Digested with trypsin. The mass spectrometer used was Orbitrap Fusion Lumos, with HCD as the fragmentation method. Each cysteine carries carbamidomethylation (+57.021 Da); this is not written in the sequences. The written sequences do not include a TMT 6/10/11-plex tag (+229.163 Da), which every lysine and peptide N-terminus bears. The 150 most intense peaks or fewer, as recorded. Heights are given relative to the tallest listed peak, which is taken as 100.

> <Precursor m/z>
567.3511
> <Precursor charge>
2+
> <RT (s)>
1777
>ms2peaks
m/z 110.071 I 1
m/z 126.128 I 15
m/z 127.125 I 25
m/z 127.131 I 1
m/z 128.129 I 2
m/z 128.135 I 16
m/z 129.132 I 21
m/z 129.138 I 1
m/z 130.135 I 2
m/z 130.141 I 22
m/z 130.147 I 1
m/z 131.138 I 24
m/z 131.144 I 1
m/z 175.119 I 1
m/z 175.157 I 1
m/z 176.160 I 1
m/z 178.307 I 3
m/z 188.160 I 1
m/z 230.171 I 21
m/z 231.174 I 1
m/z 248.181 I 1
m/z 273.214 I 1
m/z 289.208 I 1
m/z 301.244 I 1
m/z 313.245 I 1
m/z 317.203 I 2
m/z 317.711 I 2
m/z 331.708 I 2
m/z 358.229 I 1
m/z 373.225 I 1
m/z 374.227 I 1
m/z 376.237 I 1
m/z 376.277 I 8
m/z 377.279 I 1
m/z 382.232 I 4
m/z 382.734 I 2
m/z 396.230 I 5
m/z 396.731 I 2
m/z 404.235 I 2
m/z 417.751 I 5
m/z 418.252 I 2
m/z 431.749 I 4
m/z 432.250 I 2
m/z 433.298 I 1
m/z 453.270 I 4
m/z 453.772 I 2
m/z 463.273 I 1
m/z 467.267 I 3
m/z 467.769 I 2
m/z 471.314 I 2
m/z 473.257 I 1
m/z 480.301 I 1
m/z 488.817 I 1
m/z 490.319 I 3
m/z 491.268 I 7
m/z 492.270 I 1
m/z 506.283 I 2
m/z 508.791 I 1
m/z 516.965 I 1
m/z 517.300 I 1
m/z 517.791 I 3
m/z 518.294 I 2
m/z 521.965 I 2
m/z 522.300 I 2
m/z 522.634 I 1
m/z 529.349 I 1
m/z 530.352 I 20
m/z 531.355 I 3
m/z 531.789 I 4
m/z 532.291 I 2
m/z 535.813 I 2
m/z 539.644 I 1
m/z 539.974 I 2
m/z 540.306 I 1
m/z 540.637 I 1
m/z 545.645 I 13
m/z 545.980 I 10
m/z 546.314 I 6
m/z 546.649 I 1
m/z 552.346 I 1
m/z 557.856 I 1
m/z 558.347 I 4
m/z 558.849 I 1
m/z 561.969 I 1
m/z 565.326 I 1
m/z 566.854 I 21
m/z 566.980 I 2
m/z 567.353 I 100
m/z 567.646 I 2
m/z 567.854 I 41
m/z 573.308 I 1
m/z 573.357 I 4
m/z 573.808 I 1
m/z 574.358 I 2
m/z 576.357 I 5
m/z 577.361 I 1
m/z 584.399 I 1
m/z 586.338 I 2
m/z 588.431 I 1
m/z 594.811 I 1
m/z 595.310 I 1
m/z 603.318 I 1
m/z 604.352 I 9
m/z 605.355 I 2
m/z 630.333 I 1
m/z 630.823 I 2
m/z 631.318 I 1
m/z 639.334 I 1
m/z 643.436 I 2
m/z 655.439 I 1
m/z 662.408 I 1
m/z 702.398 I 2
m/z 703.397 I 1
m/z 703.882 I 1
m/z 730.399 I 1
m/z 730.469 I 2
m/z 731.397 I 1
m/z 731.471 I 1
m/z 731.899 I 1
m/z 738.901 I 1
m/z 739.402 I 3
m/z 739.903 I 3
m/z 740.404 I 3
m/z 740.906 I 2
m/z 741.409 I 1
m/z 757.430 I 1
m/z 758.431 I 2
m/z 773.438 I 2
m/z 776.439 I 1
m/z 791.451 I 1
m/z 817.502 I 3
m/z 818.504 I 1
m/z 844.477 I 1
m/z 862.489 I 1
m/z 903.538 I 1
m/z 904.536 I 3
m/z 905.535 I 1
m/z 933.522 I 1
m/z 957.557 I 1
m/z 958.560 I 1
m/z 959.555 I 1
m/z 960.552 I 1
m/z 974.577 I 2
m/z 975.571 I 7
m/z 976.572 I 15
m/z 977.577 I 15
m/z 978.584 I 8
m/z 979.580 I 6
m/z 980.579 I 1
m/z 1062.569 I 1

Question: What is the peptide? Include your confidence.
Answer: SSSLPGK (very strong)

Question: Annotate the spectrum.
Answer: 376.277 [y1] | 433.298 [y2] | 530.352 [y3] | 643.436 [y4] | 730.469 [y5] | 817.502 [y6] | 317.203 [b1] | 404.235 [b2] | 491.268 [b3] | 604.352 [b4] | 758.431 [b6] | 473.257 [b3-H2O] | 586.338 [b4-H2O] | 289.208 [a1] | 376.237 [a2] | 463.273 [a3] | 576.357 [a4] | 558.347 [prec-H2O++] | 567.353 [prec++] | 230.171 [whole tag] | 126.128 [reporter ion] | 127.125 [reporter ion] | 127.131 [reporter ion] | 128.129 [reporter ion] | 128.135 [reporter ion] | 129.132 [reporter ion] | 129.138 [reporter ion] | 130.135 [reporter ion] | 130.141 [reporter ion] | 130.147 [reporter ion] | 131.138 [reporter ion] | 131.144 [reporter ion] | 231.174 [whole tag isotope] | 377.279 [y1 isotope] | 492.270 [b3 isotope] | 531.355 [y3 isotope] | 558.849 [prec-H2O++ isotope] | 567.854 [prec++ isotope] | 577.361 [a4 isotope] | 605.355 [b4 isotope] | 731.471 [y5 isotope] | 818.504 [y6 isotope]

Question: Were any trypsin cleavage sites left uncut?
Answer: None present.

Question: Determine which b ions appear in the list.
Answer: b1, b2, b3, b4 and b6.